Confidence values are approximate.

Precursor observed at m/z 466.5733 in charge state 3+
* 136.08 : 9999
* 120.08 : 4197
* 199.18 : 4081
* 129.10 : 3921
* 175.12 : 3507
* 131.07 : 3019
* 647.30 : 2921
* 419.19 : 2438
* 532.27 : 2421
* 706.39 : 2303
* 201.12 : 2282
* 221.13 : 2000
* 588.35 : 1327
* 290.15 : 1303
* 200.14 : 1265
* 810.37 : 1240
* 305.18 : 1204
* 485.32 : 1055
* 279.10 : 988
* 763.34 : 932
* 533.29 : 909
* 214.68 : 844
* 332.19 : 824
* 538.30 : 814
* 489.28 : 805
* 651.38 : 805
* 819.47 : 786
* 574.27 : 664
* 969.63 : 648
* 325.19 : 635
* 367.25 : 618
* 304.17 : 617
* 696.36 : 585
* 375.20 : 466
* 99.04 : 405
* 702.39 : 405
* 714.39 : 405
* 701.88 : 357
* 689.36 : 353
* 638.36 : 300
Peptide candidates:
- GKGVFVYDIEDR | 98%
Modifications: none | Theoretical neutral mass: 1396.6987 Da | Error: -0.4 ppm | Share of listed intensity explained: 50% | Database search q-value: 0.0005 | Protein: Ornithine aminotransferase (OAT, Q6LFH8) | Organism: Plasmodium falciparum
Annotated peaks: y(1) 175.12, y(2) 290.15, y(3) 419.19, y(4) 532.27, y(5) 647.30, y(6) 810.37, b(5) 489.28, b(6) 588.35, b(4)-NH3 325.19, internal YD 279.10, internal GVF 304.17, immonium F 120.08, immonium Y 136.08

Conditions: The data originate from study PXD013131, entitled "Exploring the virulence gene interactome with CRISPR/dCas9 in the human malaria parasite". The sample under study is from Plasmodium falciparum 3D7. Sample conditions: strain: 3D7. The proteins were cleaved with trypsin. Spectra from Q Exactive HF-X, fragmentation method HCD.